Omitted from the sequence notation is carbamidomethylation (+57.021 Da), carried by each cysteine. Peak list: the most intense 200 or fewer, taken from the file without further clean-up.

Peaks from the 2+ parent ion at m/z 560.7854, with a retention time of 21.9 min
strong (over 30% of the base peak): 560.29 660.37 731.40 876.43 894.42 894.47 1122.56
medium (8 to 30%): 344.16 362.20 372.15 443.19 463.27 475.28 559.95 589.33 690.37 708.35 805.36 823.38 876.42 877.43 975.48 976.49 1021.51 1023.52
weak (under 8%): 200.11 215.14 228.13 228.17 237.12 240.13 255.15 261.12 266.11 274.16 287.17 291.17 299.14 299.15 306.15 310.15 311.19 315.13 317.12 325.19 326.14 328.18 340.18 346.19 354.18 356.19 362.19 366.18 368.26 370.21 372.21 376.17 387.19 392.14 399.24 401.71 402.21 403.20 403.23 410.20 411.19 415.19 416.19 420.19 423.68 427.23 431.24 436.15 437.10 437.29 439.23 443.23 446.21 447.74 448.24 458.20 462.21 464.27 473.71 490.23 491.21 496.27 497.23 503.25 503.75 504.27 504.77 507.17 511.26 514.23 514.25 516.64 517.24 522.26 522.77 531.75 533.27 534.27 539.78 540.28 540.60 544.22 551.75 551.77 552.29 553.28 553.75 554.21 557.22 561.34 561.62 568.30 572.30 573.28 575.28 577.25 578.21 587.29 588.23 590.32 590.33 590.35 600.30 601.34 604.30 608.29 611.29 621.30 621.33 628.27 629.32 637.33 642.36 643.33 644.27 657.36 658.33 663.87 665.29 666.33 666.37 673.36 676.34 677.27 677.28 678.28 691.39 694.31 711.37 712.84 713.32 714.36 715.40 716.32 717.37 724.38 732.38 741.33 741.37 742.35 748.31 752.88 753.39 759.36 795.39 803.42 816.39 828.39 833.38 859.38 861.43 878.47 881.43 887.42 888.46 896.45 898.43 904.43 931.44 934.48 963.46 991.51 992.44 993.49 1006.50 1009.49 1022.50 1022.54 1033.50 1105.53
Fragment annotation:
291.17: y3
362.20: y4
475.28: y5
589.33: y6
660.37: y7
731.40: y8
894.47: y9
447.74: y9++
991.51: y10
496.27: y10++
759.36: b7
887.42: b9
572.30: y6-NH3
642.36: y7-H2O
643.33: y7-NH3
372.15: b3-H2O
443.19: b4-H2O
514.23: b5-H2O
628.27: b6-H2O
741.37: b7-H2O
742.35: b7-NH3
551.77: precursor-H2O++
306.15: int YAA
356.19: int NIAG
370.21: int AANI
403.20: int PYAA
420.19: int YAAN
517.24: int PYAAN
448.24: y9++ 13C
590.33: y6 13C
Candidate: EPYAANIAGSK (confidence 99%)
Modified residues: none
Formula: C49H77N13O17
Calculated monoisotopic mass: 1119.5560 Da
Error: +0.2 ppm
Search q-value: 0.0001
Source protein: Glutathionylspermidine synthase family (CCNA_02446, A0A0H3CAN6)
Taxon: Caulobacter vibrioides
Order not fixed by the main ion series: S10-K11
Probably co-isolated: VKADFDEVAK (2+, m/z 561.30): b2 228.17, y6 708.35, b7 805.36, y7 823.38, y8 894.42, b9 975.48

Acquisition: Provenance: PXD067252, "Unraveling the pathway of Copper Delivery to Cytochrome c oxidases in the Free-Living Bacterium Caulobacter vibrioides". Sample origin: Caulobacter vibrioides NA1000. Conditions of this sample: strain: NA1000; material: whole cells. Proteins were subjected to digestion with trypsin. Spectrometer: timsTOF Pro.